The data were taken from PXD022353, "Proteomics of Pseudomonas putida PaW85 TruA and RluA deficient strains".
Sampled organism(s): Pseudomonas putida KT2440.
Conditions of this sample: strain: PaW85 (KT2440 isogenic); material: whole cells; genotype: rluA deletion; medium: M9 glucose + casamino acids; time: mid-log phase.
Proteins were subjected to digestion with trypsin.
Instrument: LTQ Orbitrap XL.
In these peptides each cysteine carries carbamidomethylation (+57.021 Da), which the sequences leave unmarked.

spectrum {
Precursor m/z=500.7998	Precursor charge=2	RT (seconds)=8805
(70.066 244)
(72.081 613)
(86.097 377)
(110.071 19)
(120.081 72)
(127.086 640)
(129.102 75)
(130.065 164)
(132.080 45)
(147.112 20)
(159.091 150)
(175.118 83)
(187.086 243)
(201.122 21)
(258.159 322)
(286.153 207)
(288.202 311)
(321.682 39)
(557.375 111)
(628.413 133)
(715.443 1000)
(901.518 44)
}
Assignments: 175.12: y1 +R, 288.20: y2 +I, 557.38: y5 +GLV, 628.41: y6 +A, 715.44: y7 +S, 901.52: y8 +W, 286.15: b2 +VW, 258.16: a2, 72.08: imm. V, 86.10: imm. L/I, 159.09: imm. W
Leading candidate: VWSAGLVIR (confidence 0.99)
Modifications: none
Error: -1.5 ppm
Explained intensity: 68%
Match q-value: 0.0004
Protein: Carbamoyl phosphate synthase small chain (carA, Q88DU5)
Location: 75-83
Species: Pseudomonas putida
Neutral mass: 999.585 Da
Stretches of unproven order: G5-V7